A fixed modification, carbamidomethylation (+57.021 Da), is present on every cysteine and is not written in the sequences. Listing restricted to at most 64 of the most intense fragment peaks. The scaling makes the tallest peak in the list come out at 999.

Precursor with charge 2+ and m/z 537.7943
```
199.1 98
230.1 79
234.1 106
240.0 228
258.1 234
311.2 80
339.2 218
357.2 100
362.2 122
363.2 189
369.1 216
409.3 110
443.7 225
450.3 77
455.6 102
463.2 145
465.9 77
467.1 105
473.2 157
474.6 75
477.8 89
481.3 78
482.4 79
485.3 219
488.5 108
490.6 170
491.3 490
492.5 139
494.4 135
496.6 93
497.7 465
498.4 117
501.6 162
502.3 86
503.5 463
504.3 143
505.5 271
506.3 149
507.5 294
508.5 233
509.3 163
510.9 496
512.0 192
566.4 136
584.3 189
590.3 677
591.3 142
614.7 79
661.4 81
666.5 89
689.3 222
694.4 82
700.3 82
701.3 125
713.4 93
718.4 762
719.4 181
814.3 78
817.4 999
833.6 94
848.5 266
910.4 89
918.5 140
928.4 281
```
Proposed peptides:
#1 K(fo)TVQVEQSK (favoured, 75%)
#2 (fo)-KTVQVEQSK (outside chance, 15%)
Ion assignments (first sequence): 230.1 = a2 | 234.1 = y2 | 240.0 = b2-H2O | 258.1 = b2 | 339.2 = b3-H2O | 357.2 = b3 | 362.2 = y3 | 409.3 = y7 2+ | 473.2 = y4-H2O | 485.3 = b4 | 491.3 = y4 | 566.4 = b5-H2O | 584.3 = b5 | 590.3 = y5 | 591.3 = y5 isotope | 700.3 = y6-H2O | 713.4 = b6 | 718.4 = y6 | 719.4 = y6 isotope | 817.4 = y7 | 910.4 = b8-H2O | 918.5 = y8 | 928.4 = b8

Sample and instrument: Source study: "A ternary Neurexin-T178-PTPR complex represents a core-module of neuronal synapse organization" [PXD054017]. Organisms in this study: Mus musculus and Rattus norvegicus. Experimental condition: material: brain membrane fraction; treatment: affinity purification with anti-NRX1-3; method: Orbitrap Elite, CID top10. Proteins were digested with trypsin. MS2 resolution: low (0.5 m/z tolerance).